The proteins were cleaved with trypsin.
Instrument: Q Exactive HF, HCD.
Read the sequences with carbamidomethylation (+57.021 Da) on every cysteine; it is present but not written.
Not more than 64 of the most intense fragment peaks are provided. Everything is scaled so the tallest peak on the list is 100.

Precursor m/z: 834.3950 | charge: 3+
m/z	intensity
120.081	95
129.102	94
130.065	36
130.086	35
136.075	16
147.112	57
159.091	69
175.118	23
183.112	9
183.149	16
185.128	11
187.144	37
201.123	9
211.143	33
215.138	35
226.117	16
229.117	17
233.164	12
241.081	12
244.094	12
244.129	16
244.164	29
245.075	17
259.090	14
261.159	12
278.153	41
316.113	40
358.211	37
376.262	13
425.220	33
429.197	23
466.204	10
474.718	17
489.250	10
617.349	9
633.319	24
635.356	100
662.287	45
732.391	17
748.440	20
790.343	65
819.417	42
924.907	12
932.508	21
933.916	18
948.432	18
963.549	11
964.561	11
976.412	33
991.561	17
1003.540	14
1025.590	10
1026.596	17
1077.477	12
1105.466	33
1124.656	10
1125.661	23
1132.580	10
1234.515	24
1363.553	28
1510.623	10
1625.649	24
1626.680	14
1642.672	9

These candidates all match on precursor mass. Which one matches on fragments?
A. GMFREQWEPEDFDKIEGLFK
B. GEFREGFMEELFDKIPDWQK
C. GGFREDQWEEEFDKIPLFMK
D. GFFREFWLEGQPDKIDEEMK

C: GGFREDQWEEEFDKIPLFMK. b and y ions matched to peaks: 1 for A, 1 for B, 14 for C and 2 for D.

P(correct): 0.99
Ions assigned: 120.081 [imm(F)] | 129.102 [y1-H2O] | 130.086 [y1-NH3] | 147.112 [y1] | 159.091 [imm(W)] | 183.149 [int. IP-CO] | 211.143 [int. IP] | 233.164 [int. LF-CO] | 241.081 [int. EE-H2O] | 244.094 [int. DQ] | 244.129 [int. DK] | 245.075 [int. ED] | 259.090 [int. EE] | 261.159 [int. LF] | 278.153 [y2] | 358.211 [int. PLF] | 425.220 [y3] | 489.250 [int. PLFM] | 635.356 [y5] | 662.287 [b6] | 748.440 [y6] | 790.343 [b7] | 924.907 [b15-H2O 2+] | 933.916 [b15 2+] | 991.561 [y8] | 1077.477 [a9] | 1105.466 [b9] | 1234.515 [b10] | 1363.553 [b11] | 1510.623 [b12] | 1625.649 [b13]